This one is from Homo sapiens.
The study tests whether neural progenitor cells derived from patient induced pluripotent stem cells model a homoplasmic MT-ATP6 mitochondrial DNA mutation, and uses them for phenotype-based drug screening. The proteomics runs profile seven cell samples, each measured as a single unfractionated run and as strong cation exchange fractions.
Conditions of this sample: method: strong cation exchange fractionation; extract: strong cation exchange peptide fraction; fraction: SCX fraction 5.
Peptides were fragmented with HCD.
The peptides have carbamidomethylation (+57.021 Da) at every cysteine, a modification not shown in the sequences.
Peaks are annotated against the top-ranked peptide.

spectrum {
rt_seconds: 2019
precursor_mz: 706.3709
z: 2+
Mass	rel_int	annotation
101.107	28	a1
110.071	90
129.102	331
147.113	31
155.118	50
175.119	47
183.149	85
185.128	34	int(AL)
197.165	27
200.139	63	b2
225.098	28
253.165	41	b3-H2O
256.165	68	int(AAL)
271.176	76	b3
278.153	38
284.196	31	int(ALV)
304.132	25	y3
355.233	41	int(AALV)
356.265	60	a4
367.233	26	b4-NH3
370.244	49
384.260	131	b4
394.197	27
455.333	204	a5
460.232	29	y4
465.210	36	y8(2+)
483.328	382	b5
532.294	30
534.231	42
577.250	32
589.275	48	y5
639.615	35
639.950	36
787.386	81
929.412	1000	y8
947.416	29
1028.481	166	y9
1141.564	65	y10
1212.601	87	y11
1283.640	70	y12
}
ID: KAALVPNEERPMG (high)
PTMs: none | Elemental formula: C60H102N18O19S | Error: -1.2 ppm | Share of listed intensity explained: 71% | Backbone bonds with an ion: 8 of 12 | From protein: Fibroblast growth factor-binding protein 3 (FGFBP3, Q8TAT2) | Position in protein: 210-222 | Species: Homo sapiens | Residues whose order the peaks leave open: P6-E8, P11-G13